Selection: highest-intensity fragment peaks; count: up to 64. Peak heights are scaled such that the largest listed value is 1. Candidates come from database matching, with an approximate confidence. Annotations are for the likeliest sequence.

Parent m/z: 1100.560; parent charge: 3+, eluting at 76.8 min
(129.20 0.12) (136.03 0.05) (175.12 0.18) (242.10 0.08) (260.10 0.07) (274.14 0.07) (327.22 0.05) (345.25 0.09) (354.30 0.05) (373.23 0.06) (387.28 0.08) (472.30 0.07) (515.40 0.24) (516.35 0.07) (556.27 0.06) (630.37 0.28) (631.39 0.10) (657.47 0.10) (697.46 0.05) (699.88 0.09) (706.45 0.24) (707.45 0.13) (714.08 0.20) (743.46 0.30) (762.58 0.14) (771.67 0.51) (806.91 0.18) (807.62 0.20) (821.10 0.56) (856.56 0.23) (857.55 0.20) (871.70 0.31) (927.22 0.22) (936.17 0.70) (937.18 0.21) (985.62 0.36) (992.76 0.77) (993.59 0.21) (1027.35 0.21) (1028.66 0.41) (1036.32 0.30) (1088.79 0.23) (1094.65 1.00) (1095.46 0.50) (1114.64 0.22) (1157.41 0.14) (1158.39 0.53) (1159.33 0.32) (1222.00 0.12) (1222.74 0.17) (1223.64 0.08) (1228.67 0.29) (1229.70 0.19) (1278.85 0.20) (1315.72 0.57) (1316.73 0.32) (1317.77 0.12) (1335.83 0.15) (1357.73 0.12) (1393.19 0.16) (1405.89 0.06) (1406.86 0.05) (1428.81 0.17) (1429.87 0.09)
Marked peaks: [(175.12, "y1+ +R"), (274.14, "y2+ +V"), (387.28, "y3+ +L"), (515.40, "y4+ +Q"), (630.37, "y5+ +D"), (743.46, "y6+ +L"), (856.56, "y7+ +L"), (985.62, "y8+ +E"), (1114.64, "y9+ +E"), (1228.67, "y10+ +N"), (1315.72, "y11+ +S"), (1428.81, "y12+ +L"), (1028.66, "y26+++"), (345.25, "b3+ +TDK"), (657.47, "b11++"), (714.08, "b12++ +L"), (771.67, "b13++ +D"), (821.10, "b14++ +V"), (871.70, "b15++ +T"), (936.17, "b16++ +E"), (992.76, "b17++ +L"), (1036.32, "b18++ +S"), (1157.41, "b20++ +NE"), (1278.85, "b22++ +EL"), (327.22, "b3-H2O+"), (927.22, "b16-H2O++"), (516.35, "y4+ iso1"), (631.39, "y5+ iso1"), (1229.70, "y10+ iso1"), (1316.73, "y11+ iso1"), (1429.87, "y12+ iso1")]
Best candidate: TDKPRLEDKDDLDVTELSNEELLDQLVR at M+1
P(correct): 90%
Formula: C139H232N38O54 | Species: Mus musculus | Observed mass: 3298.658 Da (M+1 peak) | Residues the ladder does not order: T1-D2, P4-D11

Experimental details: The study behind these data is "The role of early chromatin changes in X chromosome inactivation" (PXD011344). The biological material was derived from Mus musculus. Conditions of this sample: strain: TX1072 female embryonic stem cell line or derived clone; material: embryonic stem cell nuclear extract; extract: anti-FLAG immunoprecipitation, on-bead digest. Enzymatic digestion was performed using trypsin. Precursors were fragmented using HCD; instrument: Orbitrap Fusion. The fragment scans are low resolution (about ±0.5 m/z).